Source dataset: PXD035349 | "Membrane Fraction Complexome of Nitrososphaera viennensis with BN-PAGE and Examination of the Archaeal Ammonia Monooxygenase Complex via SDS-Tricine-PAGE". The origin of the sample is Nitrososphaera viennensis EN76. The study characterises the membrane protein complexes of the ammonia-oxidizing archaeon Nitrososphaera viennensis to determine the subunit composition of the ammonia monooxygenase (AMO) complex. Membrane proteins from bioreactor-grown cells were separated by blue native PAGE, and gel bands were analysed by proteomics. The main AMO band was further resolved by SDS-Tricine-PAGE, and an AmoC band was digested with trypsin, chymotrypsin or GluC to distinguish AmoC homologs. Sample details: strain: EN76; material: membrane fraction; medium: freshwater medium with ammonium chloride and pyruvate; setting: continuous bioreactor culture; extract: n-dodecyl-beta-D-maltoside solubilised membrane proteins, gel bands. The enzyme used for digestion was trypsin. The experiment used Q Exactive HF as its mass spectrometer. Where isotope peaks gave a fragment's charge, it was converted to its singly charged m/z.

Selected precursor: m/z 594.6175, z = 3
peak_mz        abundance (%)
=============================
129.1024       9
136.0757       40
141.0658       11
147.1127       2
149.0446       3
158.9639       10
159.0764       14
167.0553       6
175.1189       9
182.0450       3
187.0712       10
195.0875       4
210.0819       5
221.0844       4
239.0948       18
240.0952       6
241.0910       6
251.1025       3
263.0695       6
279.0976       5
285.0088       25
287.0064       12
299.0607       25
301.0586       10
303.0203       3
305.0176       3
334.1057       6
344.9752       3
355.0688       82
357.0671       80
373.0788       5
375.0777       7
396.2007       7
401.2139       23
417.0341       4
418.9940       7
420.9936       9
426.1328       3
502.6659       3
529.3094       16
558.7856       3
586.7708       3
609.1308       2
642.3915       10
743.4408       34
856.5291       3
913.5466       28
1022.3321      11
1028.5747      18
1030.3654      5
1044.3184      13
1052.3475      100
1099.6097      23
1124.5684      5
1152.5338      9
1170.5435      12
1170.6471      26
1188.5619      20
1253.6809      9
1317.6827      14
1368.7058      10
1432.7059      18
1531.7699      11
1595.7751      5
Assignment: GEYDM[Oxidation]AADGITIKPER
Posterior probability: 0.99
Modified residues: oxidation on M5; Chemical formula: C75H120N20O28S; Theoretical neutral mass: 1780.8302 Da; Precursor mass error: +0.3 ppm; Bonds covered: 13 of 15; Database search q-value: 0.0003; Source protein: Amino acid ABC transporter substrate binding protein (NVIE_007240, A0A060HHB6); Protein's organism: Nitrososphaera viennensis
Fragment assignments: 136.0757 Imm-Y; 743.4408 y6; 913.5466 y8; 1170.6471 y11; 1099.6097 y10; 401.2139 y3; 1028.5747 y9; 1432.7059 y13; 529.3094 y4; 159.0764 a2; 1317.6827 y12; 1531.7699 y14-CH4SO; 1368.7058 y13-CH4SO; 642.3915 y5; 187.0712 b2; 1253.6809 y12-CH4SO; 175.1189 y1; 334.1057 internal DM[Oxidation]A; 1595.7751 y14; 426.1328 internal YDM[Oxidation]; 856.5291 y7